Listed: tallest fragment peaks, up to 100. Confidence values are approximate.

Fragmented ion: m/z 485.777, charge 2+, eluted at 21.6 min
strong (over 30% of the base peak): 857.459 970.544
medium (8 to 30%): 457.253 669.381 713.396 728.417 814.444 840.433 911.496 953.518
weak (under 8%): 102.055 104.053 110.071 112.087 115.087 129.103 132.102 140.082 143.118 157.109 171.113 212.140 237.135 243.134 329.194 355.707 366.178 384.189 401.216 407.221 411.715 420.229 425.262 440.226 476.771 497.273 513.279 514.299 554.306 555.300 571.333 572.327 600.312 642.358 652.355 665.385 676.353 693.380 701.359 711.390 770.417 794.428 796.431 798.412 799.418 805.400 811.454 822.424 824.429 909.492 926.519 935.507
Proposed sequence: RTAQPREL
Estimated confidence: 0.99
Cleavages seen: 7 of 7
Assignments: 102.055: immonium E, 112.087: immonium R-NH3, 132.102: y1+, 243.134: y2-H2O+, 329.194: b3+, 355.707: b6++, 411.715: b7-NH3++, 420.229: b7++, 440.226: b4-NH3+, 457.253: b4+, 476.771: precursor-H2O++, 497.273: y4-NH3+, 514.299: y4+, 554.306: b5+, 642.358: y5+, 693.380: b6-NH3+, 713.396: y6+, 796.431: y7-H2O+, 814.444: y7+, 822.424: b7-NH3+, 970.544: precursor+

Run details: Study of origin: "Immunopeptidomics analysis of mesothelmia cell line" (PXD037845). In terms of species, the sample is from Homo sapiens. The peptides were not produced by a protease digestion step. Measurements were performed with Orbitrap Fusion as the instrument.